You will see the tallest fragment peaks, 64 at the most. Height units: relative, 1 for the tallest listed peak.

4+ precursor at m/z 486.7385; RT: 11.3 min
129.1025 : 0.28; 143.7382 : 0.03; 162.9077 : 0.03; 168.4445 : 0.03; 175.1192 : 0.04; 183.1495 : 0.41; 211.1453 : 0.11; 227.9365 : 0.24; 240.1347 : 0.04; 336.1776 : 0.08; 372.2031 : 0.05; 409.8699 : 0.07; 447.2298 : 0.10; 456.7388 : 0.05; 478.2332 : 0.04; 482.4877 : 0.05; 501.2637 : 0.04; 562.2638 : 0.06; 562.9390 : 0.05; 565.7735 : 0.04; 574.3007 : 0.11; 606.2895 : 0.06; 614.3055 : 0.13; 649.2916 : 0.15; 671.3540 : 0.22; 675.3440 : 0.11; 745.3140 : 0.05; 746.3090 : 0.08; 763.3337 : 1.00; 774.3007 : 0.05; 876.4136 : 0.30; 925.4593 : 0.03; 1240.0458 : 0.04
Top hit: KESDEKPESDKPGDNIR
Match confidence: 90%
Chemical formula: C79H130N24O33; Calculated monoisotopic mass: 1942.9232 Da; Share of listed intensity explained: 52%; Backbone bonds with an ion: 7 of 16; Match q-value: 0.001; Neutral mass: 1942.925 Da; Order taken from the database: K1-E2, S3-K6, S9-K11, G13-I16
Peak identities: 175.12: y1 +R; 574.30: y5; 671.35: y6 +P; 336.18: y6++; 501.26: y9++ +SDK; 565.77: y10++ +E; 614.31: y11++ +P; 409.87: y11+++; 562.94: y15+++; 240.13: b2-H2O; 763.33: b14-NH3++; 876.41: b16-H2O++; 482.49: prec-NH3++++

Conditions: Species listed for the study: Mus musculus and Heterocephalus glaber. Sample details: extract: in-gel tryptic digest. Protease used: trypsin. Acquisition details: instrument Orbitrap Exploris 480, fragmentation HCD.